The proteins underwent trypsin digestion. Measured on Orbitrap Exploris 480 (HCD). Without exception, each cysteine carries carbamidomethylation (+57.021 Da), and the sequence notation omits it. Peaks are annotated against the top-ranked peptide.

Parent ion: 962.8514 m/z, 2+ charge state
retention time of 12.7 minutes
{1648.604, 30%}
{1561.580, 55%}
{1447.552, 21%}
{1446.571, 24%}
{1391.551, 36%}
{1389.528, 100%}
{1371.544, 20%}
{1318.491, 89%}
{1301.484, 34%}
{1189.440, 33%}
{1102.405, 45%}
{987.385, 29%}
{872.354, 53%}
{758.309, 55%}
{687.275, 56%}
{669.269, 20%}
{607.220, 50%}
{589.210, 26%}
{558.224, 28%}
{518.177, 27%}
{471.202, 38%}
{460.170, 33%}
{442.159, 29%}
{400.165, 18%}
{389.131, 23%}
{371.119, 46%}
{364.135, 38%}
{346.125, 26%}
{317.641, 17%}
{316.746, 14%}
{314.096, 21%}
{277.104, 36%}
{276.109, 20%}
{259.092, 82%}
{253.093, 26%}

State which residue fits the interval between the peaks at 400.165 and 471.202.
Spacing 71.037 -> alanine (A), residue mass 71.037.

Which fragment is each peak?
277.104 is y2+ +EE; 364.135 is y3+ +S; 607.220 is y6+ +AGD; 253.093 is b2+ +HD; 400.165 is b3+ +F; 471.202 is b4+ +A; 558.224 is b5+ +S; 687.275 is b6+ +E; 758.309 is b7+ +A; 872.354 is b8+ +N; 987.385 is b9+ +D; 1102.405 is b10+ +D; 1189.440 is b11+ +S; 1318.491 is b12+ +E; 1389.528 is b13+ +A; 1561.580 is b15+ +GD; 1648.604 is b16+ +S; 259.092 is y2-H2O+; 346.125 is y3-H2O+; 518.177 is y5-H2O+; 589.210 is y6-H2O+; 669.269 is b6-H2O+; 389.131 is GDSE internal

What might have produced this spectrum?
  HDFASEANDDSEAGDSEE, 0.99